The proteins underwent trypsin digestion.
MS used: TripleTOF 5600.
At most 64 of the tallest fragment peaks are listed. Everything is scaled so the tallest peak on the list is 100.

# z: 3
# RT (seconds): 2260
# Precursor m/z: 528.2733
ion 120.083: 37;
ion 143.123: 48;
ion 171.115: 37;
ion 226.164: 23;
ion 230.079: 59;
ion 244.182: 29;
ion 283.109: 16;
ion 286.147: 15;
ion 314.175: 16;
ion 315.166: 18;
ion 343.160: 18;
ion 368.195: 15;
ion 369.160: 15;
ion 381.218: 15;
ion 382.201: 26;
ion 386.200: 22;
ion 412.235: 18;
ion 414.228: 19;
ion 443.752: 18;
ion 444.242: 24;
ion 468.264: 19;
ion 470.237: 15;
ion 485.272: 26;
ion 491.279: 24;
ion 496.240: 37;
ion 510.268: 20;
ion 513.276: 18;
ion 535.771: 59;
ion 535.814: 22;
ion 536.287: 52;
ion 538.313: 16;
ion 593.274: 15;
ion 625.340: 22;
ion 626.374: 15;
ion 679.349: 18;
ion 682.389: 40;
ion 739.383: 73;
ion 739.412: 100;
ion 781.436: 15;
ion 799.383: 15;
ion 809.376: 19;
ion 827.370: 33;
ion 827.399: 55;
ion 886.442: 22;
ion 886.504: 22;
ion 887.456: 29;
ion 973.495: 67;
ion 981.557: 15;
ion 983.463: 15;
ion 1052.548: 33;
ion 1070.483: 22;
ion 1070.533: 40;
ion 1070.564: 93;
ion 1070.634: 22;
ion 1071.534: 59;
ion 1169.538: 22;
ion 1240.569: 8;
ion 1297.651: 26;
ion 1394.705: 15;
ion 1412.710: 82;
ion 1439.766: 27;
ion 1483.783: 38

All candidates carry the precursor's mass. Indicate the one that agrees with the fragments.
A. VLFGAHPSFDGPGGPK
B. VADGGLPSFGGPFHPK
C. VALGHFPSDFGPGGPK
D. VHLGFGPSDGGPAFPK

Candidate B: VADGGLPSFGGPFHPK.

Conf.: 99%
Ion assignments:
| m/z | ion |
|---|---|
| 120.083 | immonium F |
| 143.123 | a2 |
| 171.115 | b2 |
| 230.079 | int(DGG) |
| 286.147 | b3 |
| 315.166 | a4 |
| 343.160 | b4 |
| 381.218 | y3 |
| 485.272 | a6 |
| 513.276 | b6 |
| 535.771 | y10++ |
| 625.340 | y5 |
| 679.349 | b8-H2O |
| 682.389 | y6 |
| 739.383 | y7 |
| 886.442 | y8 |
| 973.495 | y9 |
| 1052.548 | y10-H2O |
| 1070.533 | y10 |
| 1297.651 | y13 |
| 1394.705 | y14-H2O |
| 1412.710 | y14 |
| 1483.783 | y15 |